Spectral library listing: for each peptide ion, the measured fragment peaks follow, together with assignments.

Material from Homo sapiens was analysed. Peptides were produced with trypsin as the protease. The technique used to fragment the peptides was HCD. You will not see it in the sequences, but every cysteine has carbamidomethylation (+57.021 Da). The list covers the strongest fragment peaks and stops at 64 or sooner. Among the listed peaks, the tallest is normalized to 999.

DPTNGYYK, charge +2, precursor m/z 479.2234
125.07: 89
128.07: 44
129.10: 359 [y1-H2O]
130.09: 234 [y1-NH3]
136.08: 410 [Imm-Y]
147.11: 377 [y1]
167.08: 103
171.12: 88 [internal-PT-CO]
185.09: 726 [a2]
195.08: 113 [b2-H2O]
196.06: 41
199.11: 69 [internal-PT]
213.09: 269 [b2]
216.10: 46 [internal-TN]
254.12: 40
255.11: 44 [internal-TNG-H2O]
273.12: 99 [internal-TNG]
279.10: 83
292.17: 80 [y2-H2O]
296.13: 96 [b3-H2O]
306.11: 42
310.18: 732 [y2]
314.14: 125 [b3]
335.14: 163 [internal-NGY]
351.14: 47
355.67: 66
364.18: 67 [y6-H2O^2]
373.15: 40
391.17: 61
408.15: 59
408.19: 55
421.71: 535 [y7^2]
432.19: 47
436.19: 71 [internal-TNGY]
452.70: 66
453.19: 62
454.98: 61
461.71: 170
470.71: 47 [precursor-NH3^2]
473.25: 140 [y3]
485.32: 45
505.25: 41
526.20: 227
527.94: 39
530.27: 478 [y4]
571.26: 48
592.93: 96
593.26: 66
613.24: 43
627.29: 163 [y5-NH3]
628.28: 46
644.31: 655 [y5]
673.40: 41
701.40: 79
704.21: 44
727.35: 108 [y6-H2O]
728.34: 93 [y6-NH3]
738.32: 42
745.36: 999 [y6]
755.35: 151
785.25: 42
816.42: 114
833.26: 82
842.41: 67 [y7]
Conf.: firm, 99%

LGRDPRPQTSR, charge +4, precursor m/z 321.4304
110.07: 19
112.09: 18 [Imm-R-NH3]
115.09: 13
136.08: 14
149.02: 20
175.12: 49 [y1]
185.10: 15
194.13: 14
197.10: 22
214.13: 25 [internal-GR]
221.62: 85 [b4^2]
234.05: 13
254.16: 73 [internal-PR]
257.17: 84
262.05: 16
262.15: 54 [y2]
268.01: 28
269.48: 26
275.16: 51
276.07: 31
281.16: 14 [y7^3]
286.15: 12 [y5-NH3^2]
294.66: 19 [y5^2]
297.89: 18
304.28: 14
313.17: 14
329.16: 530 [internal-GRD]
363.20: 45 [y3]
370.26: 18
372.71: 13 [y6^2]
390.22: 30
390.54: 86 [y10^3]
403.72: 17
407.17: 28
412.23: 49 [y7-H2O^2]
412.72: 244 [y7-NH3^2]
421.24: 999 [y7^2]
442.24: 105 [b4]
451.28: 12
474.23: 14 [y4-NH3]
479.27: 20 [internal-PRPQ]
553.27: 17
570.23: 16
588.31: 81 [y5]
Conf.: firm, 99%